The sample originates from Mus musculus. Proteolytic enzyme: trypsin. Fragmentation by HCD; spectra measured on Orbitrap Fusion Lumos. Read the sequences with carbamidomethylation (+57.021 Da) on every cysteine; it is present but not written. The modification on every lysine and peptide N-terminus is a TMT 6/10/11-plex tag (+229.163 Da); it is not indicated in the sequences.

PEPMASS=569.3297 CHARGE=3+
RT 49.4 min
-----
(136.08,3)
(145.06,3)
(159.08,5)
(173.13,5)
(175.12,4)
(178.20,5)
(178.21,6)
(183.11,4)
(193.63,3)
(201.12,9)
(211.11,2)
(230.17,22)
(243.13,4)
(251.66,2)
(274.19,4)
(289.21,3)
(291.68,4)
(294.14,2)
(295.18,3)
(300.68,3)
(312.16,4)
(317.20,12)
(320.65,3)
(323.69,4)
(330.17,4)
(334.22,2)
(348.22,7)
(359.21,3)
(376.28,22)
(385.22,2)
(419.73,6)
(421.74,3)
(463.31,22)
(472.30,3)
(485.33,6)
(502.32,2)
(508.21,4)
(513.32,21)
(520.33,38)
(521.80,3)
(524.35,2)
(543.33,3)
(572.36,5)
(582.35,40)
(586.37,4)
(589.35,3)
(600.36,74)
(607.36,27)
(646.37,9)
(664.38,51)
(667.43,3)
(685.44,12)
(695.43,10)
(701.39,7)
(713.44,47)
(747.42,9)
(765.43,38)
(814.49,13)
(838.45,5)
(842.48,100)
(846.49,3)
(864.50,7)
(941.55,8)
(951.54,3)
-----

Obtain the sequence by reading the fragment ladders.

The precursor at m/z 569.3297, charge 3+, has a neutral mass of 1704.967 Da.

The y ions, taken from the C-terminus, build up from water plus a proton (19.018):
y1 376.28: +357.26 = K(+229.16)
y2 463.31: +87.03 = S
y3 520.33: +57.02 = G
y4 607.36: +87.03 = S
y5 664.38: +57.02 = G
y6 765.43: +101.05 = T
y7 864.50: +99.07 = V
From the end of the y ladder to the whole peptide (MH+): 841.47 = a stretch that the mass alone does not identify

b series (read from the N-terminus; start 1.007, a proton):
b1 317.20: +316.19 = S with the terminal +229.16
b3 513.32: +196.12 = a gap that could be P + V
b4 600.36: +87.04 = S
b5 713.44: +113.08 = L/I
b6 842.48: +129.04 = E
b7 941.55: +99.07 = V

Reading, N- to C-terminus: S[196.12 Da]SLEVTGSGSK (unresolved stretches are given as masses). L stands for leucine or isoleucine, which have the same mass.

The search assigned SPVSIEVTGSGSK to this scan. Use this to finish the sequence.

The gap of 196.12 is PV, calculated 196.121.
Its calculated mass is 1704.966 Da, and the precursor gives 1704.967.

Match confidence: 99%
Annotated peaks: 376.28 [y1], 463.31 [y2], 520.33 [y3], 607.36 [y4], 664.38 [y5], 765.43 [y6], 864.50 [y7], 317.20 [b1], 513.32 [b3], 600.36 [b4], 713.44 [b5], 842.48 [b6], 941.55 [b7], 502.32 [y3-H2O], 251.66 [y3-H2O²⁺], 589.35 [y4-H2O], 295.18 [y4-H2O²⁺], 646.37 [y5-H2O], 323.69 [y5-H2O²⁺], 747.42 [y6-H2O], 846.49 [y7-H2O], 582.35 [b4-H2O], 695.43 [b5-H2O], 289.21 [a1], 485.33 [a3], 572.36 [a4], 685.44 [a5], 814.49 [a6], 145.06 [internal GS], 159.08 [internal TG], 173.13 [internal SI-CO], 183.11 [internal SI-H2O], 201.12 [internal SI], 243.13 [internal IE], 312.16 [internal SIE-H2O], 330.17 [internal SIE], 230.17 [whole tag]